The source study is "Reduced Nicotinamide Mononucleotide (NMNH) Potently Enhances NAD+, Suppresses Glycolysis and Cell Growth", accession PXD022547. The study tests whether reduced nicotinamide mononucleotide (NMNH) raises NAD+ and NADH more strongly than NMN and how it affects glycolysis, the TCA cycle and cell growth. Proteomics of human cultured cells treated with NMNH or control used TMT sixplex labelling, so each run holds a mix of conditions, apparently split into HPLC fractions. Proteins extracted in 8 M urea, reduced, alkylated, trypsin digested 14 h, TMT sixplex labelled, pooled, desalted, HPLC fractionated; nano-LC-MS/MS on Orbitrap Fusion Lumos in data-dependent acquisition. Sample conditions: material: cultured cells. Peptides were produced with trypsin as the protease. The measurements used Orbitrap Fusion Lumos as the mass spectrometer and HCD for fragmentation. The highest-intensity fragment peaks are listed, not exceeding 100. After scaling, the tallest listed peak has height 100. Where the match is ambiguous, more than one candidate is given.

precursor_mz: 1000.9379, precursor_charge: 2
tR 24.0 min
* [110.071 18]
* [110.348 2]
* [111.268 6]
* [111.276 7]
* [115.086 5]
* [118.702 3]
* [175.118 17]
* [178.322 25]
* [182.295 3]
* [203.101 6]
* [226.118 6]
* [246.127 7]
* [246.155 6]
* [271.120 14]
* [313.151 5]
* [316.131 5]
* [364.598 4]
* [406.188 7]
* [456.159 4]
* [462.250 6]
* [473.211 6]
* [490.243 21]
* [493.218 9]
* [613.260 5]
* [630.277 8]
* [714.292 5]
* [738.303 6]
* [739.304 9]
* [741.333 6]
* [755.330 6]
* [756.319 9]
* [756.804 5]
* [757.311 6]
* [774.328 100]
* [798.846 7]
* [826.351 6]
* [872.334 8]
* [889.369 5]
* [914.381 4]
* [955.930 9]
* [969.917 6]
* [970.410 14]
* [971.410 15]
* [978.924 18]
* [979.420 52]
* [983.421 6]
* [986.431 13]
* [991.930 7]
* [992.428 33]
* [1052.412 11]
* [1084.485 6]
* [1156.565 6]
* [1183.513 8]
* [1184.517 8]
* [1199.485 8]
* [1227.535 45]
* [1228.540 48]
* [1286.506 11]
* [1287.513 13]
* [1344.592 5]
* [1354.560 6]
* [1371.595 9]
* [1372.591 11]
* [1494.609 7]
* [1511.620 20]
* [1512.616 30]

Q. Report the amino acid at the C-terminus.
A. Arginine (R).

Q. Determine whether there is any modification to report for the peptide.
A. Yes, specifically carbamidomethylation on C15.

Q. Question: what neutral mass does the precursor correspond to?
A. Subtract 1.00728 from the m/z and multiply the result by 2: 1999.861 Da.

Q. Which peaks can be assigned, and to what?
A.
175.118  y1 +R
246.155  y2 +A
406.188  y3 +C[Carbamidomethyl]
493.218  y4 +S
630.277  y5 +H
774.328  y7 +GS
889.369  y8 +D
1052.412  y9 +Y
1199.485  y10 +F
1286.506  y11 +S
1511.620  y13 +PQ
756.319  y13(2+)
203.101  b2 +TT
490.243  b4 +MR
1227.535  b10
1371.595  b12 +GS
613.260  y5-NH3
757.311  y7-NH3
872.334  y8-NH3
1494.609  y13-NH3
316.131  b3-H2O
473.211  b4-NH3
1354.560  b12-NH3
462.250  a4
991.930  precursor-H2O(2+)
992.428  precursor-NH3(2+)
226.118  internal-PQ
313.151  internal-PQS
738.303  internal-PQSFYD
110.071  immonium H
1228.540  b10 13C
1287.513  y11 13C
1372.591  b12 13C
1512.616  y13 13C

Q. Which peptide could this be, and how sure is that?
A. TTMRPQSFYDGSHSC[Carbamidomethyl]AR (confident, 99%)

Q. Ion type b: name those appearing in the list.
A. b2, b4, b10 and b12.

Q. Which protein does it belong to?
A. S-methyl-5'-thioadenosine phosphorylase (MTAP, Q13126), residues 117 to 133.

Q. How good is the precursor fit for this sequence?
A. m/z calculated: 1000.9387. Resulting error: -0.8 ppm.

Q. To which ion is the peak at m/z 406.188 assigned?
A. The identity of the m/z 406.188 peak is y3: the last 3 residues (CAR), charge 1+.